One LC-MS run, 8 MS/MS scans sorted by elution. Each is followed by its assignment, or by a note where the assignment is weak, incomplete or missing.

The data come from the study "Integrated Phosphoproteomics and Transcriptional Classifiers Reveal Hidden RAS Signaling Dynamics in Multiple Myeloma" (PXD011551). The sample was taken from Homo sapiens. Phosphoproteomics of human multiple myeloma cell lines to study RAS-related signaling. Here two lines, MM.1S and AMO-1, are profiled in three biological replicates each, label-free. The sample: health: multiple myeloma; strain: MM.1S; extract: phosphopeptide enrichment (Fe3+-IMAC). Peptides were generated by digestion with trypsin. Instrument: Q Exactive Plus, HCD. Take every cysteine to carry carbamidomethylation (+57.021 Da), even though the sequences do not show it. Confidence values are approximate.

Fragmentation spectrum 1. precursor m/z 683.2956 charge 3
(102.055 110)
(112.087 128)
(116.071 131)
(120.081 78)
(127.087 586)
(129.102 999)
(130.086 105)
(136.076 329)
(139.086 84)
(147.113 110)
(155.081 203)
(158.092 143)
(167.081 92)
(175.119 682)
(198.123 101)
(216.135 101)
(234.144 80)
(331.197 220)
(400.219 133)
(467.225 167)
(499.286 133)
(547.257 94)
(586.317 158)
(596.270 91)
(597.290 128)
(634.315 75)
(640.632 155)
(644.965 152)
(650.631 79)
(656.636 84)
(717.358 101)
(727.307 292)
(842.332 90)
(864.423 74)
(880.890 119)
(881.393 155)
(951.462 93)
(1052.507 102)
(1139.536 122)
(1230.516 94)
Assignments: 175.119 y1 | 467.225 y3 | 596.270 y4 | 727.307 y5 | 842.332 y6 | 1230.516 y9 | 155.081 b2 | 158.092 y1-NH3 | 127.087 a2 | 650.631 p-H3PO4+++ | 102.055 Imm-E | 112.087 Imm-R-NH3 | 136.076 Imm-Y
Putative IDs:
* GPSS[Phospho]PRRPYQDMEYER	uncertain, 60%
* GPS[Phospho]SPRRPYQDMEYER	outside chance, 25%
Localization is not certain.
Protein: Isoform 5 of RNA-binding protein 10 (RBM10, P98175-5)

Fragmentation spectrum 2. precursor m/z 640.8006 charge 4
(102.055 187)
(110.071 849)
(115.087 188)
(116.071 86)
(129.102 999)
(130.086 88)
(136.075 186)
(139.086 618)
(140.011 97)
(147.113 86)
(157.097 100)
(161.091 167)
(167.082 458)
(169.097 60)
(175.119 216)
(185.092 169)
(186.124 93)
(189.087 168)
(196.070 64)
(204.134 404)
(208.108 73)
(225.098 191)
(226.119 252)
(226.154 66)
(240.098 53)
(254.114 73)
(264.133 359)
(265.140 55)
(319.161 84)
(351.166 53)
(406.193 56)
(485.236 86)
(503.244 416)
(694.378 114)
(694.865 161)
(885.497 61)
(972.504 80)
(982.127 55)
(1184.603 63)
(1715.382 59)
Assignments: 147.113 y1 | 204.134 y2 | 319.161 y3 | 406.193 y4 | 503.244 y5 | 189.087 b2 | 129.102 y1-H2O | 130.086 y1-NH3 | 186.124 y2-H2O | 485.236 y5-H2O | 161.091 a2 | 110.071 Imm-H
Putative IDs:
* TSS[Phospho]PPSSPQHSPALRDFGKPSDGK	outside chance, 30%
* TSSPPSSPQHS[Phospho]PALRDFGKPSDGK	outside chance, 30%
* TSSPPSS[Phospho]PQHSPALRDFGKPSDGK	outside chance, 25%
* TSSPPS[Phospho]SPQHSPALRDFGKPSDGK	outside chance, 5%
Localization is not certain.
Protein: PR domain zinc finger protein 2 (PRDM2, Q13029)

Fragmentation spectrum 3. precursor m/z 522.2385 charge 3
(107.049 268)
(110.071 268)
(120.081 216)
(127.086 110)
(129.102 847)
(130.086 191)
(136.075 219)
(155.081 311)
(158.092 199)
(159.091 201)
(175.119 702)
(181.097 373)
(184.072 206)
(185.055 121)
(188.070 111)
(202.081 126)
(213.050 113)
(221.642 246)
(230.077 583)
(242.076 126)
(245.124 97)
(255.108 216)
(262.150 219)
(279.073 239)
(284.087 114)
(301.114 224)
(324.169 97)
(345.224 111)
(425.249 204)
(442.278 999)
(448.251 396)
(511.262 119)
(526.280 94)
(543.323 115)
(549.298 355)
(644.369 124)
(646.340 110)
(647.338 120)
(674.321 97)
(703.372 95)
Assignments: 175.119 y1 | 345.224 y3 | 442.278 y4 | 221.642 y4++ | 543.323 y5 | 644.369 y6 | 230.077 b2 | 301.114 b3 | 158.092 y1-NH3 | 425.249 y4-NH3 | 213.050 b2-NH3 | 284.087 b3-NH3 | 202.081 a2
Putative IDs:
* NDAPTPGTS[Phospho]TTPGLR	uncertain, 40%
* NDAPT[Phospho]PGTSTTPGLR	uncertain, 40%
* NDAPTPGT[Phospho]STTPGLR	outside chance, 15%
Localization is not certain.
Protein: Transducin-like enhancer protein 3 (TLE3, Q04726)

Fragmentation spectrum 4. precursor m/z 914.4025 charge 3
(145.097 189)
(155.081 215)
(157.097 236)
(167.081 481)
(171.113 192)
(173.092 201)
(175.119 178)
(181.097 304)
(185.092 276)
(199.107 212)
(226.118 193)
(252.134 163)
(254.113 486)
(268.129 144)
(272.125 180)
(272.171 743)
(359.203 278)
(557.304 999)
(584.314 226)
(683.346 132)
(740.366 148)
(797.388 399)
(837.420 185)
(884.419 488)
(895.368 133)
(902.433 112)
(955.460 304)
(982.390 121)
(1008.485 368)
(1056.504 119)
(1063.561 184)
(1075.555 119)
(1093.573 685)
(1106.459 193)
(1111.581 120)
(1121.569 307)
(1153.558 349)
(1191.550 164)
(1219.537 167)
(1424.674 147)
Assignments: 175.119 y1 | 272.171 y2 | 359.203 y3 | 557.304 y5 | 895.368 y9 | 982.390 y10 | 173.092 b2 | 584.314 b6 | 1106.459 b11 | 1219.537 b12 | 683.346 y7-H3PO4 | 740.366 y8-H3PO4 | 797.388 y9-H3PO4 | 884.419 y10-H3PO4 | 955.460 y11-H3PO4 | 1056.504 y12-H3PO4 | 1153.558 y13-H3PO4 | 1424.674 y16-H3PO4 | 155.081 b2-H2O | 226.118 b3-H2O | 837.420 b9-H3PO4 | 1008.485 b11-H3PO4 | 1121.569 b12-H3PO4 | 145.097 a2 | 1191.550 a12 | 157.097 SP-CO internal | 167.081 SP-H2O internal | 171.113 PT-CO internal | 181.097 PT-H2O internal | 185.092 SP internal | 199.107 PT internal | 254.113 PSS-H2O internal | 272.125 PSS internal
Putative IDs:
* ATASPRPS[Phospho]SGNIPSSPTASGGGS[Phospho]PTSPR	uncertain, 45%
* ATASPRPSS[Phospho]GNIPSSPTASGGGS[Phospho]PTSPR	uncertain, 40%
* ATAS[Phospho]PRPSSGNIPSSPTASGGGS[Phospho]PTSPR	outside chance, 10%
Localization is not certain.
Protein: Bridging integrator 2 (BIN2, Q9UBW5)

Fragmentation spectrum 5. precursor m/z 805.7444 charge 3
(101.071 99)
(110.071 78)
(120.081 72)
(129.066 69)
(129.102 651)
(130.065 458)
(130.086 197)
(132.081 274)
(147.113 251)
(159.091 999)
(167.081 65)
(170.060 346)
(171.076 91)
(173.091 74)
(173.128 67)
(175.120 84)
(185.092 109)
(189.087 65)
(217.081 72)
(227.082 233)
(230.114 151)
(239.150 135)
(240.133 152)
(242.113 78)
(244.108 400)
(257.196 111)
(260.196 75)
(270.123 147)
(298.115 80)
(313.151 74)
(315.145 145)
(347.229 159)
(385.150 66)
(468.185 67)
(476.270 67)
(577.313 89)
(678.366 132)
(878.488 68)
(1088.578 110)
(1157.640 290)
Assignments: 147.113 y1 | 260.196 y2 | 347.229 y3 | 476.270 y4 | 577.313 y5 | 678.366 y6 | 878.488 y8 | 244.108 b2 | 315.145 b3 | 129.102 y1-H2O | 130.086 y1-NH3 | 1157.640 y11-H3PO4 | 129.066 GA internal | 171.076 ST-H2O internal | 173.091 TA internal | 189.087 ST internal | 217.081 ES internal | 230.114 TQ internal | 257.196 KK internal | 101.071 Imm-Q | 159.091 Imm-W
Putative IDs:
* WGASTATTQKKPS[Phospho]ISITTESLK	favoured, 70%
* WGASTATTQKKPSIS[Phospho]ITTESLK	outside chance, 15%
Localization is not certain.
Protein: Apoptotic chromatin condensation inducer in the nucleus (ACIN1, Q9UKV3)

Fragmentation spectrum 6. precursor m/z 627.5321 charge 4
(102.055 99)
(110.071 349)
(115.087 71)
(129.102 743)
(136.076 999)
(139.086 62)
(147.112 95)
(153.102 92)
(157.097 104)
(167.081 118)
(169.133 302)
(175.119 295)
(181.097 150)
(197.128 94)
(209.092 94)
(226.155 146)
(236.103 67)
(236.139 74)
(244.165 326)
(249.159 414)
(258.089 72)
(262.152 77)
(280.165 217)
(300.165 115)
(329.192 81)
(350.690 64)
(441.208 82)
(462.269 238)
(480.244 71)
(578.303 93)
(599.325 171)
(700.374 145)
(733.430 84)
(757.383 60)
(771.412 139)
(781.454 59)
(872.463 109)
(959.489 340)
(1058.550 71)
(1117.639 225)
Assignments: 175.119 y1 | 262.152 y2 | 462.269 y4 | 599.325 y5 | 300.165 y5++ | 700.374 y6 | 350.690 y6++ | 771.412 y7 | 872.463 y8 | 959.489 y9 | 480.244 y9++ | 1058.550 y10 | 578.303 y11++ | 249.159 a2 | 169.133 PV-CO internal | 197.128 PV internal | 258.089 PC internal | 102.055 Imm-E | 110.071 Imm-H | 136.076 Imm-Y
Putative IDs:
* YIKENS[Phospho]PCVT[Phospho]PVSTATHSLSR	secure, 98%
Formula: C100H165N29O40P2S | Calculated mass: 2506.0965 Da | Error: +1.1 ppm | Explained intensity: 59% | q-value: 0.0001 | Protein: Retinoblastoma-like protein 2 (RBL2, Q08999)

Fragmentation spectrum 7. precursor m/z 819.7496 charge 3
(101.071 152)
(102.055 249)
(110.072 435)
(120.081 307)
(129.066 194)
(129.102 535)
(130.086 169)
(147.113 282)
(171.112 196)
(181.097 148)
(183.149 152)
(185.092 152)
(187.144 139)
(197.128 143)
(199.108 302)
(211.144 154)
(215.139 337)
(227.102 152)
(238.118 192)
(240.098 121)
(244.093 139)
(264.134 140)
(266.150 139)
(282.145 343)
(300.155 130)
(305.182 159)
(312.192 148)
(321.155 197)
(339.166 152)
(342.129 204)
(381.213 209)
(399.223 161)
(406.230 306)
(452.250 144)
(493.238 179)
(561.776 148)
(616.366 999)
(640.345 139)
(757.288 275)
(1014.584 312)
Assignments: 147.113 y1 | 305.182 y3 | 406.230 y4 | 616.366 y6 | 1014.584 y10 | 129.066 b2 | 129.102 y1-H2O | 130.086 y1-NH3 | 101.071 a2 | 266.150 APP internal | 282.145 PTT-H2O internal | 300.155 PTT internal | 312.192 PIT internal | 399.223 PTTV internal
Putative IDs:
* GAPPAGTSPS[Phospho]PGTTLAPTTVPITSAK	outside chance, 25%
* GAPPAGTS[Phospho]PSPGTTLAPTTVPITSAK	outside chance, 20%
* GAPPAGTSPSPGTT[Phospho]LAPTTVPITSAK	outside chance, 5%
Localization is not certain.

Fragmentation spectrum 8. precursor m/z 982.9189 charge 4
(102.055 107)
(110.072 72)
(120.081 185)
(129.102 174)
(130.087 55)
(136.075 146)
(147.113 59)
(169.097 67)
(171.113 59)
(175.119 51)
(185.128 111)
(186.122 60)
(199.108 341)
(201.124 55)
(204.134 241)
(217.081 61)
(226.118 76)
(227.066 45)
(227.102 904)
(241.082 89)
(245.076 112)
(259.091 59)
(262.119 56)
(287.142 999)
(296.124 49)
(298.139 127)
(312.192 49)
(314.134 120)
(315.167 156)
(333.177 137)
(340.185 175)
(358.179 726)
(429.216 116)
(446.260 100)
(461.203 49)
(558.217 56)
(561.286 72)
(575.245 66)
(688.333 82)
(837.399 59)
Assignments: 147.113 y1 | 204.134 y2 | 333.177 y3 | 446.260 y4 | 561.286 y5 | 837.399 y7 | 287.142 b2 | 358.179 b3 | 429.216 b4 | 129.102 y1-H2O | 130.087 y1-NH3 | 186.122 y2-H2O | 315.167 y3-H2O | 169.097 AP internal | 171.113 PT-CO internal | 185.128 IA internal | 199.108 PT internal | 217.081 TD internal | 227.066 ED-H2O internal | 227.102 PE internal | 245.076 ED internal | 262.119 FN internal | 296.124 PTD-H2O internal | 298.139 APE internal | 312.192 IPT internal | 314.134 PTD internal | 340.185 PEI internal | 461.203 PTDF internal | 575.245 PTDFN internal | 688.333 PTDFNL internal | 102.055 Imm-E | 110.072 Imm-H | 120.081 Imm-F
Putative IDs:
* [Acetyl]-MIAAPEIPTDFNLLQES[Phospho]ETHFSS[Phospho]DTDFEDIEGK	outside chance, 10%
* [Acetyl]-MIAAPEIPTDFNLLQES[Phospho]ETHFS[Phospho]SDTDFEDIEGK	outside chance, 10%
* [Acetyl]-MIAAPEIPTDFNLLQESETHFS[Phospho]S[Phospho]DTDFEDIEGK	outside chance, 10%
* [Acetyl]-MIAAPEIPTDFNLLQES[Phospho]ETHFSSDT[Phospho]DFEDIEGK	outside chance, 5%
Localization is not certain.